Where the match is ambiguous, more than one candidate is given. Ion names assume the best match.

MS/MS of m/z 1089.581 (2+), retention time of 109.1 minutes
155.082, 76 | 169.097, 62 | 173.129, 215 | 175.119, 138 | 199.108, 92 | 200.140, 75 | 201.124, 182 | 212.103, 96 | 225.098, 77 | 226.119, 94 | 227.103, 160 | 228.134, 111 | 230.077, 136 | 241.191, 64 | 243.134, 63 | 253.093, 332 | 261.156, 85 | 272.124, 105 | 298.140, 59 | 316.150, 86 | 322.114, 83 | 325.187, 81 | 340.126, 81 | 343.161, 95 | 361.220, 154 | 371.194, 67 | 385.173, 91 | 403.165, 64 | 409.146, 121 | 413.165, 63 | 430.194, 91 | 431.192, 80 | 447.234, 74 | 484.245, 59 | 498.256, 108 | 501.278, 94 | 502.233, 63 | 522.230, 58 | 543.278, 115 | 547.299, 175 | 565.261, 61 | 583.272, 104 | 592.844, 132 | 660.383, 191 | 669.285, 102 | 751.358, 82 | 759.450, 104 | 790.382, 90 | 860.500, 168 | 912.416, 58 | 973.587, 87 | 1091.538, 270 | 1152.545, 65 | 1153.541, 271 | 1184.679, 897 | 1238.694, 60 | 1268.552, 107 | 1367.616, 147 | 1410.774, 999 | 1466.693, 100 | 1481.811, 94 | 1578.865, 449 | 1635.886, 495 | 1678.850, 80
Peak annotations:
y1 +R: 175.12
y3 +SV: 361.22
y4 +W: 547.30
y5 +L: 660.38
y6 +V: 759.45
y7 +T: 860.50
y8 +L: 973.59
y10 +PN: 1184.68
y10++: 592.84
y12 +PE: 1410.77
y13 +A: 1481.81
y14 +P: 1578.87
y15 +G: 1635.89
b2 +SL: 201.12
b3 +D: 316.15
b4 +N: 430.19
b5 +L: 543.28
b11: 1091.54
b3-H2O: 298.14
b4-NH3: 413.17
b6-NH3: 583.27
b8-NH3: 751.36
a2: 173.13
internal GP: 155.08
internal PA: 169.10
internal PE-CO: 199.11
internal NL-CO: 200.14
internal PN: 212.10
internal GPA: 226.12
internal PE: 227.10
internal NL: 228.13
internal DN: 230.08
internal PNL: 325.19
internal LDN: 343.16
Rank 1: SLDNLGPAPEPNLTVLWSVR (0.99)
Monoisotopic mass: 2177.1481 Da
Bond coverage: 16 of 19
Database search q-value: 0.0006
Source protein: Formate acetyltransferase (pflB, Q99WZ7)

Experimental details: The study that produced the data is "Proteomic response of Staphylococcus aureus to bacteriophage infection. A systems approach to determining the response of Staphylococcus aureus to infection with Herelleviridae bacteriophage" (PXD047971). In terms of species, the sample is from Staphylococcus aureus. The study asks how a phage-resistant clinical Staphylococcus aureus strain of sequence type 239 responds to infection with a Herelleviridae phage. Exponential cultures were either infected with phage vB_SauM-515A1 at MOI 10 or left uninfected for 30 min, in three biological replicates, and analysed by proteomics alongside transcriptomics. Sample details: strain: SA191REV (sequence type 239); material: cells; medium: LB. Digestion was done with trypsin. MS/MS acquired on Q Exactive HF.